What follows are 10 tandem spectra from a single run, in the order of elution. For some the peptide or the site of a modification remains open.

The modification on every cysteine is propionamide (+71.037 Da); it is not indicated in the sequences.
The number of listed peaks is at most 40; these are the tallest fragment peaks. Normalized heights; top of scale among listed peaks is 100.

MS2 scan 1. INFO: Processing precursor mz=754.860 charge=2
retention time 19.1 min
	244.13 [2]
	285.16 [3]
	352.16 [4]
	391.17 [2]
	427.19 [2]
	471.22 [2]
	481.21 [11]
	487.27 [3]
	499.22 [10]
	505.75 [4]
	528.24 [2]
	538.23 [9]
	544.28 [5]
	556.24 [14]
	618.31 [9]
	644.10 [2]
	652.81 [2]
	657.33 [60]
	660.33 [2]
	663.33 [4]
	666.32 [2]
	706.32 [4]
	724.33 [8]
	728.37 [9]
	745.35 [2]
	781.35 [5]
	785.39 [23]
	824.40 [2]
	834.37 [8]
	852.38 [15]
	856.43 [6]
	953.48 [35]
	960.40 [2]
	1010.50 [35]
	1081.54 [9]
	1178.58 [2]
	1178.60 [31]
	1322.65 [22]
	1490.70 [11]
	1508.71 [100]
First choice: not identified
Neutral mass: 1507.705 Da

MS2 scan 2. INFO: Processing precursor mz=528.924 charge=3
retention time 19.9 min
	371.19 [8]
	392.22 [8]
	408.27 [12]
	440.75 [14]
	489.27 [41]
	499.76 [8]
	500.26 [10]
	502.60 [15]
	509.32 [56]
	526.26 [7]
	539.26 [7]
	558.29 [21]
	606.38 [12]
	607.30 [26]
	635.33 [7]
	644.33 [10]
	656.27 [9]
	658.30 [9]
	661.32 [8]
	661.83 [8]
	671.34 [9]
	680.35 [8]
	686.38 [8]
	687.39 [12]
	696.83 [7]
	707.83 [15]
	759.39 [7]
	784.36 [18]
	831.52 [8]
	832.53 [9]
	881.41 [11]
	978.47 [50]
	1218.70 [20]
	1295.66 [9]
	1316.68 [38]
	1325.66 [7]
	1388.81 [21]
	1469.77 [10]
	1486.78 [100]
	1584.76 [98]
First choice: unidentified
Neutral mass: 1583.750 Da

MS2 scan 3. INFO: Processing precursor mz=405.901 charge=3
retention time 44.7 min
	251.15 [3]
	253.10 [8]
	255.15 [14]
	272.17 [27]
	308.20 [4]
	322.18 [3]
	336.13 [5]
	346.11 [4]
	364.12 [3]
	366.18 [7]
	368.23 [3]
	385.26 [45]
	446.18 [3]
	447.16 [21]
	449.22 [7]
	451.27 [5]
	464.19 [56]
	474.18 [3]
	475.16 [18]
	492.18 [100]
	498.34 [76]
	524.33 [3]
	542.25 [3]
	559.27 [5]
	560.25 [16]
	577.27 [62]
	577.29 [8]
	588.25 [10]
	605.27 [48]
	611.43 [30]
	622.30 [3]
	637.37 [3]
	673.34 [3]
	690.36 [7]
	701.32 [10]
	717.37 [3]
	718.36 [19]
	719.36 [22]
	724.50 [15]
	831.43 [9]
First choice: no peptide assigned
Neutral mass: 1214.681 Da

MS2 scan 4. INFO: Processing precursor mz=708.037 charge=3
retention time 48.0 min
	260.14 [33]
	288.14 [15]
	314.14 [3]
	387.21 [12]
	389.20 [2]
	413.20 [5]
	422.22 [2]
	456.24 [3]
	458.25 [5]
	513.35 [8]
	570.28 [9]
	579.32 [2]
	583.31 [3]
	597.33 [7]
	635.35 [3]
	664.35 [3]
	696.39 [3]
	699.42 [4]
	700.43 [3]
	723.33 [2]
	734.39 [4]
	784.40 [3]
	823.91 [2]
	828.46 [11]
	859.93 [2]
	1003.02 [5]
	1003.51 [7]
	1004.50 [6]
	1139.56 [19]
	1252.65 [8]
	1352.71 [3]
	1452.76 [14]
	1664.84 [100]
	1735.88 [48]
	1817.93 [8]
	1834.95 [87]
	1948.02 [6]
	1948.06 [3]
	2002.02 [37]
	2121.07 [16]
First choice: no reliable match
Neutral mass: 2121.089 Da

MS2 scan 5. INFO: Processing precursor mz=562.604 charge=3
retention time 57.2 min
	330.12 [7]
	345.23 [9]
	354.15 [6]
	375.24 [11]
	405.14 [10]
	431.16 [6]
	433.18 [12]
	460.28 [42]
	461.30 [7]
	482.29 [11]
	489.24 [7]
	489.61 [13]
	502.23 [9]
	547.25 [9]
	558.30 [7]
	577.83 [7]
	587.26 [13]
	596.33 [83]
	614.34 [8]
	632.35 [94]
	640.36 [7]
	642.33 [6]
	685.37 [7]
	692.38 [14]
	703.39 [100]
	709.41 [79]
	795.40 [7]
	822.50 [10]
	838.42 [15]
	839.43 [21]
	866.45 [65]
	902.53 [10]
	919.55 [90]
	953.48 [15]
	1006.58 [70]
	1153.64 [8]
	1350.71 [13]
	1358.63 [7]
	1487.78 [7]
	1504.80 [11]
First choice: no peptide assigned
Neutral mass: 1684.790 Da

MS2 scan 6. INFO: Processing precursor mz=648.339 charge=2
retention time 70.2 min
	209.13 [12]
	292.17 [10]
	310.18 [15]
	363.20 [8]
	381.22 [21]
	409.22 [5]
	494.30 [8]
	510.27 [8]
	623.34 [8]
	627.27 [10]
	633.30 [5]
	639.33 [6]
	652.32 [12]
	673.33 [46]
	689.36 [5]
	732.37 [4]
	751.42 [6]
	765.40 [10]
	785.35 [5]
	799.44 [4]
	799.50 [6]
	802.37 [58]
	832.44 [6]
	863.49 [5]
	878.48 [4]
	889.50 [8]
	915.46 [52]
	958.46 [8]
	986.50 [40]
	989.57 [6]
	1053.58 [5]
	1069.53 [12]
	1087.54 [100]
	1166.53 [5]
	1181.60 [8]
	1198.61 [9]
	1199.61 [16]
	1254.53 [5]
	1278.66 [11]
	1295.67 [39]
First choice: DGKDEKEYALK - 25%; MALDIEIATYR - 10%
Neutral mass: 1294.663 Da
Marked peaks (first sequence): {"494.30": "y4", "623.34": "y5", "639.33": "p-H2O++", "751.42": "y6", "802.37": "b7"}

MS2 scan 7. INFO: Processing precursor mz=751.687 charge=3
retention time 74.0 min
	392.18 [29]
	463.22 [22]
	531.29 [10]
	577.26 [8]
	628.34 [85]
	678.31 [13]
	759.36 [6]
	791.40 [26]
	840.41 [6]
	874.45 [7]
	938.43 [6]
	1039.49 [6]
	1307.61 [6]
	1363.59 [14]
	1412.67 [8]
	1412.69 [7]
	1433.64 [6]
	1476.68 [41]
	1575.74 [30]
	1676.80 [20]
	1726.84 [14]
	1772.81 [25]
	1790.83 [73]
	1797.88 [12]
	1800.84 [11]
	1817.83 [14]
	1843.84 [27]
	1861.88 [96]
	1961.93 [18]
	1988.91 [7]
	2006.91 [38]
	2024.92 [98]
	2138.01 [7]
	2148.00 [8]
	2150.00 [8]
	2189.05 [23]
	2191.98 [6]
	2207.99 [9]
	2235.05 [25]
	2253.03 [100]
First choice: unassigned
Neutral mass: 2252.039 Da

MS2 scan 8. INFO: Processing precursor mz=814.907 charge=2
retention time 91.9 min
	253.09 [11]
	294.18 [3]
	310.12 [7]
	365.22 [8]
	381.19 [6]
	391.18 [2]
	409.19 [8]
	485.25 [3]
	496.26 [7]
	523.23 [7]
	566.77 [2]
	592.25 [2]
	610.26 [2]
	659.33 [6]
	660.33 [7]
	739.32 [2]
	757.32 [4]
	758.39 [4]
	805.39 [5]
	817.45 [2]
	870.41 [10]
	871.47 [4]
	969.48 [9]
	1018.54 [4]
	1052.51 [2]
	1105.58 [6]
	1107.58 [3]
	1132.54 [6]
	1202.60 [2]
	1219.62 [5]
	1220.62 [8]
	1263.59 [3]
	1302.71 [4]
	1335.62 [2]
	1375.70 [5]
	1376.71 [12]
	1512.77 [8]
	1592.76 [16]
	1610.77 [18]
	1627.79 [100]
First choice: unassigned
Neutral mass: 1627.799 Da

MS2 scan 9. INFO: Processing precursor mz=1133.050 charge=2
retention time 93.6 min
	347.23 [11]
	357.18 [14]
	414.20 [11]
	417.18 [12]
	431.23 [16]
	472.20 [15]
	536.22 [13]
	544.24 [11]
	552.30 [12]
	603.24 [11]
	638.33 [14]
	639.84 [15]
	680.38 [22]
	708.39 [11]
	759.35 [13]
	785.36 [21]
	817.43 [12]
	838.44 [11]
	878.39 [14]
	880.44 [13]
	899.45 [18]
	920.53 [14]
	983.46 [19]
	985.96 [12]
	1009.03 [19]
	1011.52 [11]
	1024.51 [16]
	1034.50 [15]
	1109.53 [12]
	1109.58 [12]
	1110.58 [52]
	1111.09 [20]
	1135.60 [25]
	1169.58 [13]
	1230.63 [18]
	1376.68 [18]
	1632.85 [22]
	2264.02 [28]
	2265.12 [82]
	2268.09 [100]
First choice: ELANDELILTFGADDVVCTR - 55%; NSLSGSSTGSQEQRASKEAGQR - 15%
Neutral mass: 2264.085 Da
Marked peaks (first sequence): {"785.36": "b7", "878.39": "y7", "880.44": "b8-H2O", "1011.52": "b9", "2265.12": "p"}

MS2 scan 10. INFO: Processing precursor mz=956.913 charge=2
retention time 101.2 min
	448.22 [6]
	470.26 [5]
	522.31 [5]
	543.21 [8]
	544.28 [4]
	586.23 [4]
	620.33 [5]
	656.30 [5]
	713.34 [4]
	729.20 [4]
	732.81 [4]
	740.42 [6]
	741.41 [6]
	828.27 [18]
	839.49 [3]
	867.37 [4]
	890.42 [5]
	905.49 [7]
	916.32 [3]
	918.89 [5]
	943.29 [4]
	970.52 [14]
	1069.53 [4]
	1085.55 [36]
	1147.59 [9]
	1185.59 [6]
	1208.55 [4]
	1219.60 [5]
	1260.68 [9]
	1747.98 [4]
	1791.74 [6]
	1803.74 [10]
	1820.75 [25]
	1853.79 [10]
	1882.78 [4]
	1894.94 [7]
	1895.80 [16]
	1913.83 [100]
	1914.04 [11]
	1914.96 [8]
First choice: no peptide assigned
Neutral mass: 1911.811 Da

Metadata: Origin (species): Homo sapiens. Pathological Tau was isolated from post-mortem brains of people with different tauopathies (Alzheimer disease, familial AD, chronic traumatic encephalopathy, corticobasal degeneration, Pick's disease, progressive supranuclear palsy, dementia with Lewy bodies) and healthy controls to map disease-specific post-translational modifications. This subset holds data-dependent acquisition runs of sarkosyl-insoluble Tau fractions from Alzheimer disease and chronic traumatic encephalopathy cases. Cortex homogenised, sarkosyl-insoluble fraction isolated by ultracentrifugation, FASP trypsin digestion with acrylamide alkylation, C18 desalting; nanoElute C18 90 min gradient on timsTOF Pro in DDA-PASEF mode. Sample conditions: material: cerebral cortex; clinical group: Alzheimer disease; extract: sarkosyl-insoluble fraction. Digestion of the proteins employed trypsin. The mass spectrometer used for acquisition was timsTOF Pro.